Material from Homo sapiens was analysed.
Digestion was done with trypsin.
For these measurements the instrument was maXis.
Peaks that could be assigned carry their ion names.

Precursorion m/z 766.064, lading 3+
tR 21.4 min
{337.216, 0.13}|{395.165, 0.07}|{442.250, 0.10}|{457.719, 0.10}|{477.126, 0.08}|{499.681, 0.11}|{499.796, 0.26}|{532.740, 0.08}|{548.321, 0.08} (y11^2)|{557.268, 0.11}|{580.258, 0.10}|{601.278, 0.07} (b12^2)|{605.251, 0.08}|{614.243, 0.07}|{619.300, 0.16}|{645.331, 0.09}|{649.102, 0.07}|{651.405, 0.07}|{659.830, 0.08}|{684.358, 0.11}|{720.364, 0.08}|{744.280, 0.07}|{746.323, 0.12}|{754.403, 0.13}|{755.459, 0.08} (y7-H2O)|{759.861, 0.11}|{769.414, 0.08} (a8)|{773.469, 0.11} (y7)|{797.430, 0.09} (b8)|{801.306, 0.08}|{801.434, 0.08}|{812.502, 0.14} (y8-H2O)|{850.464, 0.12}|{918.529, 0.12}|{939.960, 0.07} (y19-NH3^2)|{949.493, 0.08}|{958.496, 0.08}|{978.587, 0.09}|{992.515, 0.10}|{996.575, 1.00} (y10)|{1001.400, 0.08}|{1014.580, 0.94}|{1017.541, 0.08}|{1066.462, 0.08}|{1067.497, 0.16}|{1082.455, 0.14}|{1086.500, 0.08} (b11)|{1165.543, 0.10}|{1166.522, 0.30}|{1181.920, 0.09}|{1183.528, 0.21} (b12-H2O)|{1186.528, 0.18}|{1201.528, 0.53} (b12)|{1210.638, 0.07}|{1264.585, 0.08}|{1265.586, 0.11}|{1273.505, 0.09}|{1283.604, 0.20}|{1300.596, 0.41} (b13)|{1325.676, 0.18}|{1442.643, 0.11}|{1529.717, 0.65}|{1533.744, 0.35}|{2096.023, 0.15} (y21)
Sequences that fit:
* VTTVASHTSDSDVPS[Dehydrated]GVTEVVVK, probability 0.15
* VTTVASHTSDSDVPSGVT[Dehydrated]EVVVK, probability 0.10
* VTTVASHTSDSDVPSGVTE[Dehydrated]VVVK, probability 0.05
* anything else, probability 0.70
These differ only in where the modification sits.
Measured neutral mass: 2295.170 Da